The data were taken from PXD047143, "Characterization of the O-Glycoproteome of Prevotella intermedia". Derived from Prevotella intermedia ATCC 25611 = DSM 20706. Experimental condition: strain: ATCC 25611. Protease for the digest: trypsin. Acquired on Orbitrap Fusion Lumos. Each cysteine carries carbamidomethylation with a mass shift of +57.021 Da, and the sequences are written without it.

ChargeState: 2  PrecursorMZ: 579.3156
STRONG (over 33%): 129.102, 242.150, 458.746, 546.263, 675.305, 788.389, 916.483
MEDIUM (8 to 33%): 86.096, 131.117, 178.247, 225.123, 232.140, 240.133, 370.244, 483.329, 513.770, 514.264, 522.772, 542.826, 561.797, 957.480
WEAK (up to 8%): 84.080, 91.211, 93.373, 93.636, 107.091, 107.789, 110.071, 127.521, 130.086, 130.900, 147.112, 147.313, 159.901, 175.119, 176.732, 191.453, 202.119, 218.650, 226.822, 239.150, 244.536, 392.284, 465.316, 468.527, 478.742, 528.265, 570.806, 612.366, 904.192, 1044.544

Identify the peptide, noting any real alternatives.
IQKLEGQEGR
P(correct): 99%

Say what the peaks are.
ion	m/z
y8	916.483
y7	788.389
y6	675.305
y8^2	458.746
y5	546.263
b2	242.150
y9-H2O^2	513.770
y9-NH3^2	514.264
L/I immonium	86.096
b4	483.329
y2	232.140
b2-NH3	225.123
y9^2	522.772
b3	370.244
b4-H2O	465.316
precursor-NH3^2	570.806
b5	612.366
y9	1044.544
y1	175.119
K-NH3 immonium	84.080

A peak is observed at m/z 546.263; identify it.
mz=546.263; ion=y5; description=the last 5 residues (GQEGR), charge 1+